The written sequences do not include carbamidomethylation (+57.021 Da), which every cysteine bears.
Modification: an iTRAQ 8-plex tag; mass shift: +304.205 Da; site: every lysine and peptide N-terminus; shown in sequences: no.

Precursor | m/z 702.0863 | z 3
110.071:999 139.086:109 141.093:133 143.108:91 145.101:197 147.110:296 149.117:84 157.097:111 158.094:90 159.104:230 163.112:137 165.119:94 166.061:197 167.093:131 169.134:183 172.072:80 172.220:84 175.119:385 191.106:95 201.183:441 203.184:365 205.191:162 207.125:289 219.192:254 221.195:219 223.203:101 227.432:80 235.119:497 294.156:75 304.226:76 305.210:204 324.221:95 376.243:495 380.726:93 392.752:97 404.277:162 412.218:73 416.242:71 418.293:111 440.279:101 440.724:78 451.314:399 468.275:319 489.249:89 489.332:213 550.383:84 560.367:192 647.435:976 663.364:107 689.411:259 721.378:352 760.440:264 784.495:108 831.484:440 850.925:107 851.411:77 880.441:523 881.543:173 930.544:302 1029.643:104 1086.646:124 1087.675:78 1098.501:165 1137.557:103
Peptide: AIAEAAVVGHPHPVK [99%]
PTMs: only the fixed ones
Formula: C82[13C]14H158N26[15N]2O24
Explained intensity: 41%
Bonds covered: 13 of 14
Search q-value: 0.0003
Measured neutral mass: 2103.237 Da
Order not fixed by the main ion series: V8-G9
Fragment assignments:
m/z 451.314: y1 +K
m/z 550.383: y2 +V
m/z 647.435: y3 +P
m/z 324.221: y3(2+)
m/z 784.495: y4 +H
m/z 392.752: y4(2+)
m/z 881.543: y5 +P
m/z 376.243: b1 +A
m/z 489.332: b2 +I
m/z 560.367: b3 +A
m/z 689.411: b4 +E
m/z 760.440: b5 +A
m/z 831.484: b6 +A
m/z 930.544: b7 +V
m/z 1086.646: b9 +VG
m/z 294.156: int. VGH
m/z 110.071: immonium H
m/z 305.210: tag ion

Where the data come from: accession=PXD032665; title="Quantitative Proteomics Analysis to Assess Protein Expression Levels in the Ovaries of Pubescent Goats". organism=Capra hircus. Sample details: strain: Anhui white goat; material: ovary; itraq mix: prepubertal and pubertal ovaries. The enzyme used for digestion was trypsin. Which instrument? Q Exactive HF.